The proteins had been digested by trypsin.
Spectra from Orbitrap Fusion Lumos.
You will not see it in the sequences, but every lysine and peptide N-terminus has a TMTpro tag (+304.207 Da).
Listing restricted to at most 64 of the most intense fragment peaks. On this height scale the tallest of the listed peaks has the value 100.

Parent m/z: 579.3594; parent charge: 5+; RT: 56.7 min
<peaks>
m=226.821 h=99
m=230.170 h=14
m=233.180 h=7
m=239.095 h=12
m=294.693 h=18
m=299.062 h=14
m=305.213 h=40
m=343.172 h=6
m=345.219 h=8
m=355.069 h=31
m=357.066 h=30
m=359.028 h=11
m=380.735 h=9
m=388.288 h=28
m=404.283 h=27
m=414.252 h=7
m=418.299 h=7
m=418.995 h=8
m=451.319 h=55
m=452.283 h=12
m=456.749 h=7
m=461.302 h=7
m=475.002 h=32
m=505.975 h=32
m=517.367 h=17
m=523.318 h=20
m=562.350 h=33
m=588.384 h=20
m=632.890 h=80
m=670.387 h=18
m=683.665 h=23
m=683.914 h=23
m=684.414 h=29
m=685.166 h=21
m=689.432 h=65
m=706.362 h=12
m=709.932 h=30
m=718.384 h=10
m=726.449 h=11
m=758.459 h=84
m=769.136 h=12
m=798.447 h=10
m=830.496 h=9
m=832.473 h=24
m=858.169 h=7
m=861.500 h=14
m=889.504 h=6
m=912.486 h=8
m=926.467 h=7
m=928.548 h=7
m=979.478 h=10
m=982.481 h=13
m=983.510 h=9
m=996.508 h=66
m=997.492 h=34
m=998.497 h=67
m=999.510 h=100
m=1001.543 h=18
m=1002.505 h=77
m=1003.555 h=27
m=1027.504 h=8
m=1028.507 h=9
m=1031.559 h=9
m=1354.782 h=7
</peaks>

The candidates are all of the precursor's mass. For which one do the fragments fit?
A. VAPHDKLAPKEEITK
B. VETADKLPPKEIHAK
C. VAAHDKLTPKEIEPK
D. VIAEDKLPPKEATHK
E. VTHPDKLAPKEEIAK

VIAEDKLPPKEATHK, listed as D.

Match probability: 0.99
Explained peaks: 294.693 y2++, 305.213 tag ion, 345.219 y3++, 380.735 y4++, 404.283 b1, 451.319 y1, 505.975 y8+++, 517.367 b2, 588.384 y2, 632.890 b6++, 689.432 y3, 709.932 y7++, 758.459 y8++, 769.136 b13+++, 830.496 y14+++, 832.473 b5, 889.504 y5, 928.548 int. PPKEAT
Probable second peptide in the scan: FAFQNAR (2+, m/z 579.32): 523.318 b2, 670.387 b3, 706.362 y6, 798.447 b4, 912.486 b5